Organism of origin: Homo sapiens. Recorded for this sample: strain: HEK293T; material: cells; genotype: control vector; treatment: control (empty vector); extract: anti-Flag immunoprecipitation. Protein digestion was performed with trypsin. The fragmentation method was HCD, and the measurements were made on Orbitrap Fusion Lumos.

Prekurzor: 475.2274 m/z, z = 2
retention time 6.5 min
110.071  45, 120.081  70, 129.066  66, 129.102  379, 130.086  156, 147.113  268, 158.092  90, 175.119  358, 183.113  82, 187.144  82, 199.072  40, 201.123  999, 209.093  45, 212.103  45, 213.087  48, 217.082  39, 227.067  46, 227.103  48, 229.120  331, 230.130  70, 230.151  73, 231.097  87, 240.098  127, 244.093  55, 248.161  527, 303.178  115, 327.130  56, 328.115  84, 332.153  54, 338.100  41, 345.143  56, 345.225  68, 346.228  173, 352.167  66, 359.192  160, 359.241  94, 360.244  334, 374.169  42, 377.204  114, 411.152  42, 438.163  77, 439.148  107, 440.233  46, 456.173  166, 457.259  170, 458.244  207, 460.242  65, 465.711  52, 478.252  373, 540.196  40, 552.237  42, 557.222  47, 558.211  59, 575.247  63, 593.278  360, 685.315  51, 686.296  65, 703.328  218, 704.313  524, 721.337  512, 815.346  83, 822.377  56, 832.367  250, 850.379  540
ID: VEQDTETK (high)
Mods: none
Molecular formula: C38H64N10O18
Monoisotopic mass: 948.4400 Da
Matched intensity: 64%
Bonds covered: 7 of 7
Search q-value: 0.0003
Protein match: Insulin-like growth factor 2 mRNA-binding protein 1 (IGF2BP1, Q9NZI8)
Species: Homo sapiens
Precursor neutral mass: 948.440 Da
Stretches of unproven order: none
Ions assigned: 147.113 = y1 | 248.161 = y2 | 377.204 = y3 | 478.252 = y4 | 593.278 = y5 | 721.337 = y6 | 850.379 = y7 | 229.120 = b2 | 129.102 = y1-H2O | 130.086 = y1-NH3 | 230.151 = y2-H2O | 359.192 = y3-H2O | 460.242 = y4-H2O | 703.328 = y6-H2O | 704.313 = y6-NH3 | 352.167 = y6-H2O++ | 832.367 = y7-H2O | 201.123 = a2 | 199.072 = int. DT-H2O | 213.087 = int. TE-H2O | 217.082 = int. DT | 231.097 = int. TE | 244.093 = int. QD | 327.130 = int. QDT-H2O | 345.143 = int. QDT